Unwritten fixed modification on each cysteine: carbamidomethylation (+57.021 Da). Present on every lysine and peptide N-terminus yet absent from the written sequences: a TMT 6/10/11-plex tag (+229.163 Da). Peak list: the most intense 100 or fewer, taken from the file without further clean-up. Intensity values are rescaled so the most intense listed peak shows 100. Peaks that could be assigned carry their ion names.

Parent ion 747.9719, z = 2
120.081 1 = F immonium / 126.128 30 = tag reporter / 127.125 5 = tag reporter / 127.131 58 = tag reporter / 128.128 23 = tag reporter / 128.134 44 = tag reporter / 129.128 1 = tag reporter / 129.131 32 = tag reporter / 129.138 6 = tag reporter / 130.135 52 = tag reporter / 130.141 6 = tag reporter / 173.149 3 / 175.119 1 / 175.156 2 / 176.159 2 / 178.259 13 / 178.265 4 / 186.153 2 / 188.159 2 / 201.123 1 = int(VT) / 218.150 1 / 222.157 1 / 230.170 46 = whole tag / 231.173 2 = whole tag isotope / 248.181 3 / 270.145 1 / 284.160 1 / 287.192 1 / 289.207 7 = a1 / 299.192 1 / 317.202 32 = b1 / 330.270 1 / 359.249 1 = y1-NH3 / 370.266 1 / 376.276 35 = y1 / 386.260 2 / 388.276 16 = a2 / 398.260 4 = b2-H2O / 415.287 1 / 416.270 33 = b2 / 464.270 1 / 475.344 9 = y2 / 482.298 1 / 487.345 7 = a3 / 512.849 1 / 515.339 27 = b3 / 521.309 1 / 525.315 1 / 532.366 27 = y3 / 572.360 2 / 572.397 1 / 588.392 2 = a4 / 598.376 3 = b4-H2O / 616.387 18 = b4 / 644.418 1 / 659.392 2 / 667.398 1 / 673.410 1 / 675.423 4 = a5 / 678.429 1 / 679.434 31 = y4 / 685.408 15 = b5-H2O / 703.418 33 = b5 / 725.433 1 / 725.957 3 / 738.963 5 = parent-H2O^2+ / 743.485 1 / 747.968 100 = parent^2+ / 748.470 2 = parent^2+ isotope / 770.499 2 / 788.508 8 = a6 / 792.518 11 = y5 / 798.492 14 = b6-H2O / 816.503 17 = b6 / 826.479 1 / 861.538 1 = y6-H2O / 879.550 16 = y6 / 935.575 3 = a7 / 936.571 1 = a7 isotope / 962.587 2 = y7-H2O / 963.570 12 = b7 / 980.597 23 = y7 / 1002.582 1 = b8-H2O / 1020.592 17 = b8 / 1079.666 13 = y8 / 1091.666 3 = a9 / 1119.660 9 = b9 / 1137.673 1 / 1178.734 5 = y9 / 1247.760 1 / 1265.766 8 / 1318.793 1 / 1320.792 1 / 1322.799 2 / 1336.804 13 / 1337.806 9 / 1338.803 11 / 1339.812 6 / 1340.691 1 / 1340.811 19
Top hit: SVVTSIFGVK - high
PTMs: only the fixed ones
Calculated mass: 1493.9223 Da
Mass error: +4.6 ppm
Backbone bonds with an ion: 9 of 9
From protein: Isoleucine--tRNA ligase, cytoplasmic (Iars1, G3HP24)
Measured neutral mass: 1493.929 Da
Residues whose order the peaks leave open: none

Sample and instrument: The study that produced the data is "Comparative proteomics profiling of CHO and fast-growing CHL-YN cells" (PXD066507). Sample source (organism): Cricetulus griseus. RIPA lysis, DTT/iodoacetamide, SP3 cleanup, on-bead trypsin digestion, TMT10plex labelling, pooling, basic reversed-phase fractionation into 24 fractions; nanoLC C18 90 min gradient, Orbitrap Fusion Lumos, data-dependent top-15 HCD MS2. Conditions of this sample: tmt channels: CHO-K1-IgG cells, CHL-YN-IgG cells, lung tissue (triplicates); fraction: 23. Protein digestion was performed with trypsin. Spectra were acquired by HCD fragmentation; the instrument was Orbitrap Fusion Lumos.